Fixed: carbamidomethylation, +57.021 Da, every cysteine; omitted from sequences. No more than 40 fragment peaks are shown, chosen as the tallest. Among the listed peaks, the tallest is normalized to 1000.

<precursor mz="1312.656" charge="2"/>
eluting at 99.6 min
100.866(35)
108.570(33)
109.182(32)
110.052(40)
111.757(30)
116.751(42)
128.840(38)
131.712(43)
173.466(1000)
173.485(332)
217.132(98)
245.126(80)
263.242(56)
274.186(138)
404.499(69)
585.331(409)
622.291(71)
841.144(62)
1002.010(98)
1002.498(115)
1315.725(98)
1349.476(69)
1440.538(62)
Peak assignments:
* 274.186 = y2
* 585.331 = y5
* 1315.725 = y11
* 1002.010 = y17++
Peptide: ETPFFPQEEGFTFLQQIPVDVR - weak, 60%; another sequence or form - weak, 40%

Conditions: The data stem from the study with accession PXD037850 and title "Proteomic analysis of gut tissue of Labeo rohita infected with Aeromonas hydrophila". Sample origin: Labeo rohita. Sample conditions: material: intestine tissue; treatment: vehicle (PBS injection); time: 48 hours post infection. The peptides come from proteins digested with trypsin. Mass spectrometer: Orbitrap Fusion. Fragmentation method: HCD.